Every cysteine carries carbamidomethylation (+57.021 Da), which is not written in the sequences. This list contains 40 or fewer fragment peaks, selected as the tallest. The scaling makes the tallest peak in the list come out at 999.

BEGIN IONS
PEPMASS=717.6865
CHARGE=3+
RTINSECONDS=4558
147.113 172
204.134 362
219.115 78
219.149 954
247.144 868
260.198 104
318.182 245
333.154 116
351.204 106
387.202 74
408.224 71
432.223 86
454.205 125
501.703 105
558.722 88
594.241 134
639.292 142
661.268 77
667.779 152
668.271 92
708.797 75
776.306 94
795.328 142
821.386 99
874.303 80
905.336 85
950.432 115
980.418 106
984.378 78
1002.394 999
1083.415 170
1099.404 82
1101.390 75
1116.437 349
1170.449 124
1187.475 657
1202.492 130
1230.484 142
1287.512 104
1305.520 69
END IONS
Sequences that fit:
#1 EDESIRPFKVETSDEEIK [0.60]
Precursor neutral mass: 2150.038 Da
What each peak is:
147.113,y1
950.432,y8
260.198,y2
821.386,y7

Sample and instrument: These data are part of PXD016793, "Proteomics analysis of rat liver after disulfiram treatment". Taxon: Rattus norvegicus. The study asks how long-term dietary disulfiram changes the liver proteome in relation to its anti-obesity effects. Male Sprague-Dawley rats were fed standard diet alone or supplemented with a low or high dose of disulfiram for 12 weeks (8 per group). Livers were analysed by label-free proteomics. Sample details: strain: Sprague-Dawley; material: liver; treatment: none (standard diet alone); dose: 0 mg/kg body weight; medium: standard diet; time: 12 weeks. The proteins had been digested by trypsin. Fragmentation: HCD; instrument: Q Exactive.